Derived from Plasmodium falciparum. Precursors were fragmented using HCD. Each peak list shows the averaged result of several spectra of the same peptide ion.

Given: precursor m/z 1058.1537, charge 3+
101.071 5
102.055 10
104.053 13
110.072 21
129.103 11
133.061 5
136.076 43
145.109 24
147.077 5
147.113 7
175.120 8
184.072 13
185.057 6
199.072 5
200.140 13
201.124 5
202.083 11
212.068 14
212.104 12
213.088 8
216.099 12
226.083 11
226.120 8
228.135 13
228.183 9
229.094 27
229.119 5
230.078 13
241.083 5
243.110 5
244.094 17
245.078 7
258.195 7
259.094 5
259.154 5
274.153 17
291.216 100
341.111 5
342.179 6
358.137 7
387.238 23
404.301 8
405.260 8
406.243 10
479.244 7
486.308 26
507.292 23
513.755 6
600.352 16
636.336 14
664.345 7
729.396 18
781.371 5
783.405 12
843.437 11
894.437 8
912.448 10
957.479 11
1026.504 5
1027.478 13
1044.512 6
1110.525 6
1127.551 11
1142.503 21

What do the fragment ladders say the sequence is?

The precursor sits at m/z 1058.1537 with charge 3+, so the neutral mass is 3171.439 Da.

y ladder, read from the C-terminal end, beginning with water plus a proton (19.018):
y1 291.216: +272.198 = K(+144.10)
y2 406.243: +115.027 = D
y3 507.292: +101.049 = T
y4 636.336: +129.044 = E
y5 783.405: +147.069 = F
y6 912.448: +129.043 = E
y7 1027.478: +115.030 = D
y8 1142.503: +115.025 = D
How far from the last y ion to MH+? 2029.94 = residues not identified by this step

From the N-terminus, the b series, with one proton (1.007) as its origin:
b1 274.153: +273.146 = E with the terminal +144.10
b2 387.238: +113.085 = L/I
b3 486.308: +99.070 = V
b4 600.352: +114.044 = N
b5 729.396: +129.044 = E
b6 843.437: +114.041 = N
b7 957.479: +114.042 = N
b8 1044.512: +87.033 = S

Given the precursor mass, the b ion at 1044.512 and the y ion at 1142.503 break bonds that are 986.44 apart: residues not identified by this step

Result: [+144.1021]-ELVNENNS<gap 986.44>DDEFETDK[+144.1021], incomplete where a mass is shown. Read L as L or I.

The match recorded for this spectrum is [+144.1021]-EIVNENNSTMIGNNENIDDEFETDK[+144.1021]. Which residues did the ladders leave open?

986.44: TMIGNNENI, 986.449 by calculation
The peptide's calculated mass is 3171.439 Da.

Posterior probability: 0.99
Annotation:
102.055: Imm-E
104.053: Imm-M
145.109: whole tag
184.072: int NS-H2O
200.140: int NI-CO
201.124: int ID-CO
202.083: int NS
216.099: int NE-CO
226.083: int NE-H2O
228.135: int NI
229.094: int NN
229.119: int ID
244.094: int NE
245.078: int DE
274.153: b1
291.216: y1
358.137: int NEN
387.238: b2
406.243: y2
486.308: b3
507.292: y3
600.352: b4
636.336: y4
729.396: b5
783.405: y5
843.437: b6
894.437: y6-H2O
912.448: y6
957.479: b7
1026.504: b8-H2O
1027.478: y7
1044.512: b8
1127.551: b9-H2O
1142.503: y8